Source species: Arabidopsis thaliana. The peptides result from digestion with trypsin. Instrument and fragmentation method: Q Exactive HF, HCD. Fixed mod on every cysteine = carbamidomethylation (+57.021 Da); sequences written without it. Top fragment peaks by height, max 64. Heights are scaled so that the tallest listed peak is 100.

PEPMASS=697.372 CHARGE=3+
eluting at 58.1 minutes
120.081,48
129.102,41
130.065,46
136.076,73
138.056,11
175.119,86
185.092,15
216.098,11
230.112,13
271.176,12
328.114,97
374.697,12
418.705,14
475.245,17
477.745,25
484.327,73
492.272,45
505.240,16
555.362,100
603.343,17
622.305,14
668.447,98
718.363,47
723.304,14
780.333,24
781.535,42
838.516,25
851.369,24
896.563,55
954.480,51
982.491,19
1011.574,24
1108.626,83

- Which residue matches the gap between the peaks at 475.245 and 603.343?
  Taking the difference yields 128.098, in agreement with lysine (K), residue mass 128.095.

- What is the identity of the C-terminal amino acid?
  The residue is arginine (R).

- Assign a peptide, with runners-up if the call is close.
  RGNFKDTYPDDLLAPVLR - 0.99

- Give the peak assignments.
  120.081 immonium F
136.076 immonium Y
175.119 y1
271.176 y2-NH3
328.114 int. PDD
475.245 b4
484.327 y4
505.240 int. NFKD
555.362 y5
603.343 b5
668.447 y6
718.363 b6
781.535 y7
896.563 y8
954.480 a8
982.491 b8
1011.574 y9
1108.626 y10

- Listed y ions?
  y1, y4, y5, y6, y7, y8, y9 and y10.